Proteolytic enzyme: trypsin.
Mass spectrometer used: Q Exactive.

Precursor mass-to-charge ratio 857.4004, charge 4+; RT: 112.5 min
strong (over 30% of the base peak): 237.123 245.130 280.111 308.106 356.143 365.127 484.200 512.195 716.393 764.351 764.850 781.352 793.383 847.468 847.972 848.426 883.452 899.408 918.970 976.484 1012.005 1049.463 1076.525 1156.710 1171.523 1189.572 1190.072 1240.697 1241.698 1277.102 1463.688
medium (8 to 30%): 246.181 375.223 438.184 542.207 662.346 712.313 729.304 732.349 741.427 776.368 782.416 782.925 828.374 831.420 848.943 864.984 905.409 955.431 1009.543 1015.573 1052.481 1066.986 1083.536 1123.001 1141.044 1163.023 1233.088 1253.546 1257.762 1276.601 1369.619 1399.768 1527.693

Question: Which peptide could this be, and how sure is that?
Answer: C[Carbamidomethyl]FGFVTYSSPEEADAAMAARPHTVDGNAVEVK (prob. 0.99)

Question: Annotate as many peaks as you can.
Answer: 246.18 (y2); 375.22 (y3); 716.39 (y7); 831.42 (y8); 782.42 (y15(2+)); 883.45 (y17(2+)); 918.97 (y18(2+)); 976.48 (y19(2+)); 1012.01 (y20(2+)); 1076.53 (y21(2+)); 1141.04 (y22(2+)); 1189.57 (y23(2+)); 793.38 (y23(3+)); 1233.09 (y24(2+)); 1276.60 (y25(2+)); 308.11 (b2); 365.13 (b3); 512.20 (b4); 712.31 (b6); 280.11 (a2); 484.20 (a4); 356.14 (int PEE); 542.21 (int PEEAD); 782.93 (y15(2+) 13C); 1190.07 (y23(2+) 13C); 1277.10 (y25(2+) 13C)
Likely also present: VMPFSTAC[Carbamidomethyl]NTPLSNFESHQNYK (3+, m/z 858.06): 776.37 (y6); 905.41 (y7); 1052.48 (y8); 1253.55 (y10); 1463.69 (y12)